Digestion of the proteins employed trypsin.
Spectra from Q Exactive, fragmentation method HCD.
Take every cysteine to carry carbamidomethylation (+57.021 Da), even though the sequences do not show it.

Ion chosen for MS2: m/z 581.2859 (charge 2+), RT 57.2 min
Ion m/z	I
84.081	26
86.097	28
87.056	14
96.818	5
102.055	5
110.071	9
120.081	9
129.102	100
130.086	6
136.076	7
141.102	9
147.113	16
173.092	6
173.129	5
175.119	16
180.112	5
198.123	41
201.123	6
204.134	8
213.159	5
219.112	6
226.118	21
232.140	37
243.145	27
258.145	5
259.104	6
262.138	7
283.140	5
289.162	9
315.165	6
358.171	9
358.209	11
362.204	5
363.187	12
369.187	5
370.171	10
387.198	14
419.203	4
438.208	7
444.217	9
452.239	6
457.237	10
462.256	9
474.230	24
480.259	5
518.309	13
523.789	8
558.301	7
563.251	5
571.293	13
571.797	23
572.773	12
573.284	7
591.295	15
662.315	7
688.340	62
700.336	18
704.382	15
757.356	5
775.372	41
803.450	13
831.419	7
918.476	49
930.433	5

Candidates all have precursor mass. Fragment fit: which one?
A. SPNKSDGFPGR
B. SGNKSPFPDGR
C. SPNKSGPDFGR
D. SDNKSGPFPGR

The answer is B. b and y ions matched: 3 for A, 11 for B, 5 for C and 4 for D.

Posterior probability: 99%
Fragment annotation:
688.340: y6
775.372: y7
232.140: y2
84.081: imm K-NH3
474.230: b5
700.336: b7-H2O
175.119: y1
591.295: y5
87.056: imm N
387.198: b4
572.773: precursor-NH3++
370.171: b4-NH3
444.217: y4
120.081: imm F
573.284: y5-H2O
259.104: b3
452.239: y8++
369.187: b4-H2O
930.433: b9
757.356: y7-H2O